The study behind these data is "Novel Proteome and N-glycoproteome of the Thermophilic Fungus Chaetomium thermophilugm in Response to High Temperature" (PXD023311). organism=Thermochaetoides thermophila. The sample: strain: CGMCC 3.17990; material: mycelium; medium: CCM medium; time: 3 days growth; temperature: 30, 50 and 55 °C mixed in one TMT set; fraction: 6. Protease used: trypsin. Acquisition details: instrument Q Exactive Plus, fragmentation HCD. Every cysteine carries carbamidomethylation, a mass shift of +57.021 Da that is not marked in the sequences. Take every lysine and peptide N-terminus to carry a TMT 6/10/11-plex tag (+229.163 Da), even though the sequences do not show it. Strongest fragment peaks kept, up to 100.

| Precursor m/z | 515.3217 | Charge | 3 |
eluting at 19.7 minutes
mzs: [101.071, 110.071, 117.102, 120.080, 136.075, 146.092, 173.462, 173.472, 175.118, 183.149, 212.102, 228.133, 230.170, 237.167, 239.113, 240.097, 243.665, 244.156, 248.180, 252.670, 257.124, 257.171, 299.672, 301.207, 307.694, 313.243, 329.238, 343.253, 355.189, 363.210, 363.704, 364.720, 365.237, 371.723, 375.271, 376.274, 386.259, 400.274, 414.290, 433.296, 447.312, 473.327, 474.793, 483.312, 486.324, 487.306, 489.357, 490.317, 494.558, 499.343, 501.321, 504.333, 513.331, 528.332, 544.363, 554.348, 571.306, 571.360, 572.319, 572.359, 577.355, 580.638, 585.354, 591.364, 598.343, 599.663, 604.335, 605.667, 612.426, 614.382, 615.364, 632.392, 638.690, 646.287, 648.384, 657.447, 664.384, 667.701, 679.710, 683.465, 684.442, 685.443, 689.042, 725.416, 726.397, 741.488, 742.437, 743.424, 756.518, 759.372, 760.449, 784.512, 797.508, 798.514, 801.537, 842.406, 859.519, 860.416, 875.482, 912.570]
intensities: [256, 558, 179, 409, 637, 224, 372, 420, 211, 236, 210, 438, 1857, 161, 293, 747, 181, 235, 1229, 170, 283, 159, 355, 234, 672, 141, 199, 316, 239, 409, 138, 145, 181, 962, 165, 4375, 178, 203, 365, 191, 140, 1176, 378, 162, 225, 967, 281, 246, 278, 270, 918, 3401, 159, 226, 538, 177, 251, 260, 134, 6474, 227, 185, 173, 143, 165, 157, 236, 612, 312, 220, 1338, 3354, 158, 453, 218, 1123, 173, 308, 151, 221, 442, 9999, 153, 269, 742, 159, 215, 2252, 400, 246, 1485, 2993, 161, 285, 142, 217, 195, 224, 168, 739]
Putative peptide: LGTALVQQQK
Confidence: very high, 99%
Calculated mass: 1542.9499 Da | Error: -4.3 ppm | Intensity explained: 69% | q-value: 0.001 | Protein: PH domain-containing protein (CTHT_0011800, G0S0Z6) | Residues: 75-84 | Species: Chaetomium thermophilum | Precursor neutral mass: 1542.943 Da
Assigned peaks: 101.071 (imm. Q); 228.133 (internal VQ); 230.170 (intact tag); 244.156 (y2-NH3²⁺); 252.670 (y2²⁺); 257.124 (internal QQ); 343.253 (b1); 376.274 (y1); 400.274 (b2); 473.327 (a3); 483.312 (b3-H2O); 486.324 (y2-H2O); 487.306 (y2-NH3); 501.321 (b3); 504.333 (y2); 544.363 (a4); 554.348 (b4-H2O); 572.359 (b4); 614.382 (y3-H2O); 615.364 (y3-NH3); 632.392 (y3); 657.447 (a5); 685.443 (b5); 742.437 (y4-H2O); 743.424 (y4-NH3); 756.518 (a6); 760.449 (y4); 784.512 (b6); 859.519 (y5); 912.570 (b7)